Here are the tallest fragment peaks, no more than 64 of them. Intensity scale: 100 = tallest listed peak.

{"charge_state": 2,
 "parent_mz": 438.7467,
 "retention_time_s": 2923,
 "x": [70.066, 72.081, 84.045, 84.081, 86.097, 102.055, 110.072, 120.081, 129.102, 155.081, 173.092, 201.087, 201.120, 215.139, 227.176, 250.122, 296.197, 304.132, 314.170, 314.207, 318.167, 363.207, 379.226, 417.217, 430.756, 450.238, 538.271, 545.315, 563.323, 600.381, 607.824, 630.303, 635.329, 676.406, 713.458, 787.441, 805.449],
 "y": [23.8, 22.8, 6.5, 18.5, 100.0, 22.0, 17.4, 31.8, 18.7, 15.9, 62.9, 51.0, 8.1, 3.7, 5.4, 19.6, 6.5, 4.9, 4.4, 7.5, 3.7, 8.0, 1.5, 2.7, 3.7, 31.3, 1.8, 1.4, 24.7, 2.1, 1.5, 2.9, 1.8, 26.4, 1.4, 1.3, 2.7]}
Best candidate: AEIISLCK (confidence 99%)
Chemical formula: C38H69N9O12S
Calculated monoisotopic mass: 875.4786 Da
Precursor error: +0.2 ppm
Share of listed intensity explained: 75%
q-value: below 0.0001
Source protein: Serrate RNA effector molecule homolog (Srrt, Q99MR6)
Protein positions: 434-441
Protein's organism: Mus musculus
Observed mass: 875.479 Da
Order taken from the database: C7-K8
Assigned peaks: 84.045 is immonium E-H2O, 84.081 is immonium K-NH3, 86.097 is immonium L/I, 102.055 is immonium E, 129.102 is y_1-H2O+, 173.092 is a_2+, 201.087 is b_2+, 227.176 is internal-II, 250.122 is y_2+, 296.197 is internal-IIS-H2O, 304.132 is internal-SLC, 314.170 is b_3+, 314.207 is internal-IIS, 363.207 is y_3+, 417.217 is internal-ISLC, 450.238 is y_4+, 545.315 is y_5-H2O+, 563.323 is y_5+, 676.406 is y_6+, 787.441 is y_7-H2O+, 805.449 is y_7+

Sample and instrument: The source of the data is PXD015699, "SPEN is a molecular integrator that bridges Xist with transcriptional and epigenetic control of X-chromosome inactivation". Sampled organism(s): Mus musculus. Conditions of this sample: material: nuclear extract; extract: GFP-trap immunoprecipitate. For digestion, trypsin was used. Instrument: Q Exactive HF-X; fragmentation: HCD.